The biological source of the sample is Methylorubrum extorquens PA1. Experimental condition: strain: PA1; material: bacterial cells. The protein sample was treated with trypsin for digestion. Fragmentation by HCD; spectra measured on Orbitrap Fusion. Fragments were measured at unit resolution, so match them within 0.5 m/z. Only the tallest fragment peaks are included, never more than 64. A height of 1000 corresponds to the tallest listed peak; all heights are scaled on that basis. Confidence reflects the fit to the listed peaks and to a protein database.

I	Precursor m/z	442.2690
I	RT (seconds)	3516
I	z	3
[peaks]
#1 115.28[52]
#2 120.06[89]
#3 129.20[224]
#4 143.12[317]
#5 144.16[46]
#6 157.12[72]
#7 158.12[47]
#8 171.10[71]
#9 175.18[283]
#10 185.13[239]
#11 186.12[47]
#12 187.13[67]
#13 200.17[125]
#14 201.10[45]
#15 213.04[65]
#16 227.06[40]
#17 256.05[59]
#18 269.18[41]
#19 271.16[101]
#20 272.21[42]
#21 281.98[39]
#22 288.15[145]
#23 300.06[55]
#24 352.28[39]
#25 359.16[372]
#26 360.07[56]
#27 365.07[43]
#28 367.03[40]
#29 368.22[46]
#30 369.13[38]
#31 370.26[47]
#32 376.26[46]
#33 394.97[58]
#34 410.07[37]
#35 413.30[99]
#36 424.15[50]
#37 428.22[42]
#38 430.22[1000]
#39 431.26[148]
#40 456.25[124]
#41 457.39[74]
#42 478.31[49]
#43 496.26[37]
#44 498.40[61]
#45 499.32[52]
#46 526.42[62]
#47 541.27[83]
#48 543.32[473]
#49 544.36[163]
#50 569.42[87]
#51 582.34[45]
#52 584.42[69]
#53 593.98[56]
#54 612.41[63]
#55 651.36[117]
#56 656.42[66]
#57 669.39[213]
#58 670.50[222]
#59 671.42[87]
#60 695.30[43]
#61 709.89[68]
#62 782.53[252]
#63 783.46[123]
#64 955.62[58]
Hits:
1. GIAKPDSLIAALR [50%]
2. GLAKPDSLIAALR [50%]
The sequence fits with Ile and with Leu.
Precursor neutral mass: 1323.785 Da
Labelled peaks (best match): 175.18 is y1 | 288.15 is y2 | 359.16 is y3 | 430.22 is y4 | 543.32 is y5 | 656.42 is y6 | 955.62 is y9 | 478.31 is y9++ | 171.10 is b2 | 370.26 is b4 | 582.34 is b6 | 669.39 is b7 | 782.53 is b8 | 157.12 is y1-H2O | 271.16 is y2-NH3 | 413.30 is y4-NH3 | 352.28 is b4-H2O | 651.36 is b7-H2O | 143.12 is a2 | 360.07 is y3 isotope | 431.26 is y4 isotope | 544.36 is y5 isotope | 783.46 is b8 isotope